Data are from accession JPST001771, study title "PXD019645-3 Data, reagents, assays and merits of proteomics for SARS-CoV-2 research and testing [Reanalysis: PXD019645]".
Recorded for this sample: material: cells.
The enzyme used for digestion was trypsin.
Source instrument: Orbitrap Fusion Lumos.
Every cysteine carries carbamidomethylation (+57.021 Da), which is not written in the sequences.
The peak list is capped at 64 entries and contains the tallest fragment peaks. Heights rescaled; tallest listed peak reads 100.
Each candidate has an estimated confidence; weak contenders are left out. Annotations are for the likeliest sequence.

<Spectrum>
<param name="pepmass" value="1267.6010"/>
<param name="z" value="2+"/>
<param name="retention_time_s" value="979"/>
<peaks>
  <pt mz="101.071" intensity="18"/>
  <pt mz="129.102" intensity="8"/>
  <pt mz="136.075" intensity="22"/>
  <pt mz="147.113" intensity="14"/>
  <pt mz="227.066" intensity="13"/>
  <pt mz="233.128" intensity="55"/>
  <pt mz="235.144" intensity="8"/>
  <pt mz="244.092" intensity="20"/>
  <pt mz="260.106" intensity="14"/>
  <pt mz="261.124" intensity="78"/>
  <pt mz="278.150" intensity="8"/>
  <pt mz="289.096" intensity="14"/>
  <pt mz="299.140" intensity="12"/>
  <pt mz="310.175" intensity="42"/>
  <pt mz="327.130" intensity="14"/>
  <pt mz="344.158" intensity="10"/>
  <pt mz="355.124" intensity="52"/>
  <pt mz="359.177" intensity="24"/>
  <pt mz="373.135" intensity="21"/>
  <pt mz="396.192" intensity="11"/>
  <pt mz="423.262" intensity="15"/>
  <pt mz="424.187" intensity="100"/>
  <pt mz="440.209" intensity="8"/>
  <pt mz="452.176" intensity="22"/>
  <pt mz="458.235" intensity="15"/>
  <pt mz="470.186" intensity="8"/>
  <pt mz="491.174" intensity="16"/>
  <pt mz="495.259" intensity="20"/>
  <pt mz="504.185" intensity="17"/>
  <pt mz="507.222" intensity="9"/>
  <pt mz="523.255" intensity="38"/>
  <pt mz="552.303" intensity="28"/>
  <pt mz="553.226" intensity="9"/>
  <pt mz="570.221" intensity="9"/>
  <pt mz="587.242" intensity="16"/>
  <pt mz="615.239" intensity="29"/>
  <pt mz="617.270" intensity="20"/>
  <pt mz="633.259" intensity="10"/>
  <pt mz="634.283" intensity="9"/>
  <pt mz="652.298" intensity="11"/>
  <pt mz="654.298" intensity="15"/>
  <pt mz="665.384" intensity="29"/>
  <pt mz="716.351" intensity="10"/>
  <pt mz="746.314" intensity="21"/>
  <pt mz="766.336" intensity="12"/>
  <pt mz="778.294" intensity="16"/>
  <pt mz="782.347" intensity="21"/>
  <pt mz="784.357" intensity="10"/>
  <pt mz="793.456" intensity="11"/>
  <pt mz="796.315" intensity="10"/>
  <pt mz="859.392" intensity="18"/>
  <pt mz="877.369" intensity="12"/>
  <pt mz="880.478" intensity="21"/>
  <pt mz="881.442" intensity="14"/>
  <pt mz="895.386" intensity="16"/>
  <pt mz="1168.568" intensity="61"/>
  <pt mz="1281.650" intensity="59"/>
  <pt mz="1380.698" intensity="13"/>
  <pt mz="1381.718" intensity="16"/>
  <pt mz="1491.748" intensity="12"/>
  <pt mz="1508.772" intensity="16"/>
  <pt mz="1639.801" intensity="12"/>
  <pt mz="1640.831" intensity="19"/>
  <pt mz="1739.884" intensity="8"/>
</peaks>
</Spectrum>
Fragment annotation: y1 (147.113) | y2 (310.175) | y3 (423.262) | y4 (552.303) | y5 (665.384) | y6 (793.456) | y7 (880.478) | y9 (1168.568) | y10 (1281.650) | y11 (1380.698) | y12 (1508.772) | y13 (1639.801) | b3 (373.135) | b4 (470.186) | b5 (633.259) | b6 (796.315) | b7 (895.386) | y1-H2O (129.102) | y12-NH3 (1491.748) | b2-H2O (227.066) | b3-H2O (355.124) | b4-H2O (452.176) | b5-H2O (615.239) | b6-H2O (778.294) | b7-H2O (877.369) | internal-PY-CO (233.128) | internal-DQ (244.092) | internal-MQ (260.106) | internal-PY (261.124) | internal-CQ (289.096) | internal-QSQ (344.158) | internal-VMQ (359.177) | internal-PYY (424.187) | internal-CQSQ (504.185) | internal-PYYV (523.255) | internal-PYYVM (654.298) | Q immonium (101.071) | Y immonium (136.075)
Suggested sequence: EDQPYYVMQVICQSQLEIYK
ID confidence: secure
Modifications: only the fixed ones
Chemical formula: C113H172N26O36S2
Error: +0.2 ppm
Bond coverage: 16 of 19
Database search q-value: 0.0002